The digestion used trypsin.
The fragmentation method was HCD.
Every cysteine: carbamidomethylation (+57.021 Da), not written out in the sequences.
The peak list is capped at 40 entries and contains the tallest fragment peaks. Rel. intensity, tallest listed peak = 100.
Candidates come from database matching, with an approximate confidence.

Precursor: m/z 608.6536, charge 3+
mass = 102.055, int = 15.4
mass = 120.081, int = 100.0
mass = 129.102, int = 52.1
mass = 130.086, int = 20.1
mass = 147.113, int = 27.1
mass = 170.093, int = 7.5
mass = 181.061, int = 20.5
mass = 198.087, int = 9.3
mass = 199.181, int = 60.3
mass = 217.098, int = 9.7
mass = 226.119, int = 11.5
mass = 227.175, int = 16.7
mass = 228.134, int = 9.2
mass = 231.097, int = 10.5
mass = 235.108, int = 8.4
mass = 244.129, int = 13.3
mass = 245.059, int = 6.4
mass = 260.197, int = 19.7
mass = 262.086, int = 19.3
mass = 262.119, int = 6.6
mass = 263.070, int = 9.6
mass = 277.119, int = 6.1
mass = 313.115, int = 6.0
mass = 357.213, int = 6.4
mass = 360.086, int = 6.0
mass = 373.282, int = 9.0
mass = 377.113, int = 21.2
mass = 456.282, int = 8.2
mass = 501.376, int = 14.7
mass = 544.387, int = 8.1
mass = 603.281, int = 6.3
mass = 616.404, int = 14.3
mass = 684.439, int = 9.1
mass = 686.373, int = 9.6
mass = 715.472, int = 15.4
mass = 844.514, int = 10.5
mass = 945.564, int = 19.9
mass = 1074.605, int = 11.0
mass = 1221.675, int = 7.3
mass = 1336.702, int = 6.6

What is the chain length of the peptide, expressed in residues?
Its length is 15 residues.

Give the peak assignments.
ion	m/z
Imm-E	102.055
Imm-F	120.081
y1-H2O	129.102
y1-NH3	130.086
y1	147.113
a2	199.181
b2	227.175
internal LN	228.134
internal ET	231.097
internal DK	244.129
y2	260.197
internal NM[Oxidation]	262.086
internal M[Oxidation]D	263.070
internal FE	277.119
internal DKI	357.213
y3	373.282
internal NM[Oxidation]D	377.113
internal VDKI	456.282
y4	501.376
b5	603.281
y5	616.404
y6	715.472
y7	844.514
y8	945.564
y9	1074.605
y10	1221.675
y11	1336.702

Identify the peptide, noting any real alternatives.
- ILNM[Oxidation]DFETEVDKILK (99%)